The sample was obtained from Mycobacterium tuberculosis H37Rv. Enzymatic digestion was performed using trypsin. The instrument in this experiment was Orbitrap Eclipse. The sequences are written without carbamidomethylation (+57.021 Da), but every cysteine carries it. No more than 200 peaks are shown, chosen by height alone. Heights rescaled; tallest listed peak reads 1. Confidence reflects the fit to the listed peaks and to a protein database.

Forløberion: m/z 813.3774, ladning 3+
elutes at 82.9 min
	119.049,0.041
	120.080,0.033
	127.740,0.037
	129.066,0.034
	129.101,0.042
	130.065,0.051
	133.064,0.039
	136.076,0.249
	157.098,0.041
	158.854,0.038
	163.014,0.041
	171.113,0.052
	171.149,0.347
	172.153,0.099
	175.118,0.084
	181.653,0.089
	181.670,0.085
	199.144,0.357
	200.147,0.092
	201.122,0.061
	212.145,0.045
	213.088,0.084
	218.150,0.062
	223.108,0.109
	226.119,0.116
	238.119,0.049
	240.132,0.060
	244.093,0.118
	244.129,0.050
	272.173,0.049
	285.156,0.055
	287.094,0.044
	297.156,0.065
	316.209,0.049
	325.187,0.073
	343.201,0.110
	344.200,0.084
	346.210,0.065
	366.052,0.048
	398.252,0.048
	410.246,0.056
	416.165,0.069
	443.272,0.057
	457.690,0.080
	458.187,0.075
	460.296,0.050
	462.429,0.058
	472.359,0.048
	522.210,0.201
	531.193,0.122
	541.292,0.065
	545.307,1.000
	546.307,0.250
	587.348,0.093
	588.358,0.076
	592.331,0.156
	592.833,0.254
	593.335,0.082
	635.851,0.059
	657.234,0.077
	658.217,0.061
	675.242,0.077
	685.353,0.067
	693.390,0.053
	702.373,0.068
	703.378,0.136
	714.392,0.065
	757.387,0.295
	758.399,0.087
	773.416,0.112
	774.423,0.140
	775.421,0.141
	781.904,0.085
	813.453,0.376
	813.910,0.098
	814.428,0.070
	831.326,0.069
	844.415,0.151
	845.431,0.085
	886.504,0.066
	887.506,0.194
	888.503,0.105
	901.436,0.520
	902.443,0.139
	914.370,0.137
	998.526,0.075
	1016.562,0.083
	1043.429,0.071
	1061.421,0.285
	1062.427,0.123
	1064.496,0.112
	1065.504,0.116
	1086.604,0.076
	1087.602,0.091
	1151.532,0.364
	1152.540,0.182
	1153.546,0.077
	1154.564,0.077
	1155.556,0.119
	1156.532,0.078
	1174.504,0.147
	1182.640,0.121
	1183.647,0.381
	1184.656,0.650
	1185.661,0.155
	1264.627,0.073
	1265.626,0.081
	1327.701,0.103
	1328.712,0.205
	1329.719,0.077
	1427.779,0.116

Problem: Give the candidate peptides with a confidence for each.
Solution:
* PCGTDGSVGTELISYGSPDPSSVR - very strong, 99%

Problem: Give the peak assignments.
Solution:
| m/z | ion |
|---|---|
| 136.076 | imm(Y) |
| 175.118 | y1 |
| 226.119 | internal GSV-H2O |
| 244.129 | internal GSV |
| 416.165 | b4 |
| 531.193 | b5 |
| 545.307 | y5 |
| 546.307 | y5 isotope |
| 657.234 | b7-H2O |
| 675.242 | b7 |
| 757.387 | y7 |
| 831.326 | b9 |
| 844.415 | y8 |
| 901.436 | y9 |
| 902.443 | y9 isotope |
| 914.370 | b10-H2O |
| 1043.429 | b11-H2O |
| 1061.421 | b11 |
| 1062.427 | b11 isotope |
| 1064.496 | y10 |
| 1065.504 | y10 isotope |
| 1151.532 | y11 |
| 1152.540 | y11 isotope |
| 1153.546 | y11 2nd isotope |
| 1174.504 | b12 |
| 1264.627 | y12 |
| 1265.626 | y12 isotope |

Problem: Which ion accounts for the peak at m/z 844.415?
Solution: m/z: 844.415 | Ion: y8 | Description: the last 8 residues (SPDPSSVR), charge 1+

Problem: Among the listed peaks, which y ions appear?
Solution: y1, y5, y7, y8, y9, y10, y11 and y12.

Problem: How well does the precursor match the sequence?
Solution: The m/z calculates to 813.3762, so the error is +1.5 ppm.